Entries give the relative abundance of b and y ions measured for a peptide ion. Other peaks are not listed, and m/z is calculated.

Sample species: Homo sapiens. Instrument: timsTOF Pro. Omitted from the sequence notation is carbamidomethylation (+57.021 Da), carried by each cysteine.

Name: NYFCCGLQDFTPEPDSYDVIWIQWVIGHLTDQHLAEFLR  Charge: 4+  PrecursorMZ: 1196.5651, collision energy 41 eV
740.3888 379 y12 2+
915.3488 328 b7
1088.5868 292 y18 2+
1305.5027 999 b10
1406.5504 401 b11

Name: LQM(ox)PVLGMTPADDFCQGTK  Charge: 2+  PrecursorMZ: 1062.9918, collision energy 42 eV
242.1499 949 b2
389.1853 611 b3
698.3906 925 b6
740.3396 537 y6
1138.4834 74 y10
1239.5310 999 y11
1540.6770 380 y14

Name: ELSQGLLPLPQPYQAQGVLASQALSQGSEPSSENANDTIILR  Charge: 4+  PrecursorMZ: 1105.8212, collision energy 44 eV
628.3301 885 b6
715.3677 999 y13 2+
741.4141 942 b7
1029.5687 448 y9
1329.1725 620 y26 2+
1429.7281 551 y13

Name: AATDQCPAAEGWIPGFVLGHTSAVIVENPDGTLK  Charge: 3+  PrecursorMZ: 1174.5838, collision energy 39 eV
647.2454 611 b6
744.3887 677 y7
790.9175 988 y15 2+
815.3352 444 b8
972.4996 932 y9
1076.0758 999 y21 2+

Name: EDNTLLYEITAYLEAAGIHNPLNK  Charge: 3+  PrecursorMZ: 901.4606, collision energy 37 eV
245.0768 259 b2
359.1198 600 b3
374.2398 357 y3
460.1674 559 b4
471.2926 368 y4
573.2515 321 b5
585.3355 228 y5
638.8541 461 y12 2+
686.3356 383 b6
720.3857 662 y13 2+
722.3944 274 y6
755.9042 383 y14 2+
806.4281 295 y15 2+
835.4785 274 y7
849.3989 290 b7
862.9702 662 y16 2+
892.4999 310 y8
927.4915 626 y17 2+
963.5370 285 y9
1009.0231 564 y18 2+
1065.5652 999 y19 2+
1091.5255 124 b9
1122.1072 404 y20 2+
1172.6310 440 y21 2+
1229.6525 310 y22 2+
1278.6345 528 b23 2+
1611.8489 109 y15

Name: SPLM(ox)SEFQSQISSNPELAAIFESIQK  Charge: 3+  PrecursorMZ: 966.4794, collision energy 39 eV
445.2115 618 b4
475.2875 694 y4
532.2435 866 b5
604.3301 542 y5
624.8453 856 y11 2+
661.2861 618 b6
673.3718 999 y12 2+
730.3932 723 y13 2+
751.3985 561 y6
808.3546 647 b7
864.4825 647 y7
935.5197 247 y8
936.4131 456 b8
1006.5568 466 y9
1151.5038 381 b10
1248.6835 590 y11
1345.7362 419 y12

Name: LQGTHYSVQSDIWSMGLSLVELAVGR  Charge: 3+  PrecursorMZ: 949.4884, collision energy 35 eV
402.2459 831 y4
472.2822 679 y9 2+
608.7833 999 b11 2+
644.3726 448 y6
665.3253 416 b12 2+
743.4410 503 y7
801.8810 703 b14 2+
856.5251 168 y8
943.5571 576 y9
995.9700 663 b18 2+
1113.6626 496 y11
1223.1096 616 b22 2+

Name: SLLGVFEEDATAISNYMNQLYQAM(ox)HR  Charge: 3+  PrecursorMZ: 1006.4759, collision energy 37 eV
314.2074 452 b3
371.2289 468 b4
470.2973 595 b5
530.2504 468 y4
617.3657 484 b6
658.3090 285 y5
746.4083 539 b7
792.8560 500 y12 2+
875.4509 999 b8
978.9564 507 y16 2+
1136.5096 753 y19 2+
1274.5652 602 y21 2+

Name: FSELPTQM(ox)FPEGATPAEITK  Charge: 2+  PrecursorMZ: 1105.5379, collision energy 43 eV
248.1605 642 y2
364.1503 968 b3
477.2344 724 b4
658.3770 530 y6
759.4247 703 y7
830.4618 459 y8
887.4833 836 y9
1016.5259 398 y10
1113.5786 999 y11

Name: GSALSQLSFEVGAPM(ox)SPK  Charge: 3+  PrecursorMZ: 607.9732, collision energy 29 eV
244.1656 840 y2
401.7100 999 y8 2+
703.8528 934 y13 2+
747.3689 890 y14 2+
802.4128 333 y8
1020.4996 348 b10
1078.5238 637 y10
1406.6985 275 y13

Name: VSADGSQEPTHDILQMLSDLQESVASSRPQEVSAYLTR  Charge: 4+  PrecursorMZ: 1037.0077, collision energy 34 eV
645.2839 419 b7
782.9075 859 y14 2+
789.8734 489 b15 2+
855.3936 601 b16 2+
871.3792 293 b9
911.9356 810 b17 2+
940.4791 538 y17 2+
1004.5084 650 y18 2+
1012.9651 433 b19 2+
1061.0504 999 y19 2+
1162.0798 852 y21 2+